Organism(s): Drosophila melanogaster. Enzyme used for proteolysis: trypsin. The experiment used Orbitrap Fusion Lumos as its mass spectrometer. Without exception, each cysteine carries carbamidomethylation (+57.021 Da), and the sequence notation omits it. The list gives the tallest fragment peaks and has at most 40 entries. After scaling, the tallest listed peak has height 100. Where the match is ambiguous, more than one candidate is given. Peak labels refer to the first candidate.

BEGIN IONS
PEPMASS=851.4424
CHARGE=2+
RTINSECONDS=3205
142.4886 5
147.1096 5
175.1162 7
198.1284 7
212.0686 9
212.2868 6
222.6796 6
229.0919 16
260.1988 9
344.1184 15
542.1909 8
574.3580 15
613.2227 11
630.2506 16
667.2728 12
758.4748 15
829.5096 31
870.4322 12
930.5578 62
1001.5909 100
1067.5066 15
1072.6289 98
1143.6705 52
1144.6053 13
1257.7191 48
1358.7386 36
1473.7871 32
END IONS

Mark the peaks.
212.0686 → b2-NH3
229.0919 → b2
260.1988 → y2
344.1184 → b3
542.1909 → b5-NH3
574.3580 → y5
613.2227 → b6-NH3
630.2506 → b6
758.4748 → y7
829.5096 → y8
930.5578 → y9
1001.5909 → y10
1072.6289 → y11
1143.6705 → y12
1257.7191 → y13
1358.7386 → y14
1473.7871 → y15

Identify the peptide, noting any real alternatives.
NNDTNAAATAALTNVLK
Match confidence: 99%

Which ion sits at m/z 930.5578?
The peak at m/z 930.5578 is y9: the last 9 residues (TAALTNVLK), charge 1+.